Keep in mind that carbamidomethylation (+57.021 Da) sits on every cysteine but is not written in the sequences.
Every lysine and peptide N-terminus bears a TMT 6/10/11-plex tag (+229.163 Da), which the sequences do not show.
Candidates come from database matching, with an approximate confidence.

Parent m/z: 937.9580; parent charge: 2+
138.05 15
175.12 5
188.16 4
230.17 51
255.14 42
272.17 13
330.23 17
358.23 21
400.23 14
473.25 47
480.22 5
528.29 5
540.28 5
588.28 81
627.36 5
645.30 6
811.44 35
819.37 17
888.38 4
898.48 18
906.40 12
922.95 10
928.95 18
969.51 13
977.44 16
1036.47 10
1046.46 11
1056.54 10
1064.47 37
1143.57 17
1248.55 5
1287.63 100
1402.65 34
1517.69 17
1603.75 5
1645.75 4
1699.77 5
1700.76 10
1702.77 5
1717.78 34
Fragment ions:
y1 +R 175.12
y2 +P 272.17
y4 +GA 400.23
y5 +Q 528.29
y6 +V 627.36
y8 +PS 811.44
y9 +S 898.48
y10 +A 969.51
y11 +S 1056.54
y12 +S 1143.57
y14 +GS 1287.63
y15 +D 1402.65
y16 +D 1517.69
b1 +Q 358.23
b2 +D 473.25
b3 +D 588.28
b4 +G 645.30
b6 +SS 819.37
b7 +S 906.40
b8 +A 977.44
b9 +S 1064.47
b11 +PS 1248.55
b15 1603.75
y2-NH3 255.14
b9-H2O 1046.46
a1 330.23
a9 1036.47
parent-H2O++ 928.95
internal PSVQGA 540.28
intact tag 230.17
First choice: QDDGSSSASPSVQGAPR
Certainty: 0.99
PTMs: only the fixed ones
Calculated mass: 1873.8969 Da
Intensity explained: 88%
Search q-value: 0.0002
Source protein: WAS protein family homolog 6 (WASH6P, Q9NQA3)
Taxon: Homo sapiens
Measured neutral mass: 1873.901 Da
Stretches of unproven order: P10-S11, G14-A15

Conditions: Biological source: Homo sapiens. Experimental condition: material: lung tissue; clinical group: never-smoker lung adenocarcinoma without EGFR or ALK alteration; extract: tryptic peptides, high-pH reversed-phase fraction, global proteome; fraction: 1. The proteins underwent trypsin digestion. Spectra were acquired by HCD fragmentation; the instrument was Q Exactive.